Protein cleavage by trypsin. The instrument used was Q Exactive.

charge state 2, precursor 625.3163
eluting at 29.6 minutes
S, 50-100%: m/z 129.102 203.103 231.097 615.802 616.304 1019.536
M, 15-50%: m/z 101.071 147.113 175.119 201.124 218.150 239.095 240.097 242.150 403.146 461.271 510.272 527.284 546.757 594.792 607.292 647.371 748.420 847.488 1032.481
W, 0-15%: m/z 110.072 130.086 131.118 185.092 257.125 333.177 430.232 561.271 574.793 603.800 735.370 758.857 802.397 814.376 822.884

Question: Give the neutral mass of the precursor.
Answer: 1248.618 Da, calculated as (m/z − 1.00728) × 2.

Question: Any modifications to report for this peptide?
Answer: No, none to report.

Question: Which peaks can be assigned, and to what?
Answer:
| m/z | ion |
|---|---|
| 147.113 | y1 +K |
| 218.150 | y2 +A |
| 333.177 | y3 +D |
| 461.271 | y4 +K |
| 647.371 | y6 +SV |
| 748.420 | y7 +T |
| 847.488 | y8 +V |
| 1019.536 | y10 +GD |
| 510.272 | y10^2 |
| 574.793 | y11^2 +E |
| 231.097 | b2 +TE |
| 403.146 | b4 +GD |
| 1032.481 | b10 |
| 129.102 | y1-18 |
| 130.086 | y1-17 |
| 201.124 | y2-17 |
| 203.103 | a2 |
| 430.232 | int. SVKD |

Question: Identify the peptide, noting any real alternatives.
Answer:
- TEGDVTSVKDAK [0.99]

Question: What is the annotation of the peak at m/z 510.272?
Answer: m/z: 510.272 | Ion: y10^2 | Description: the last 10 residues (GDVTSVKDAK), charge 2+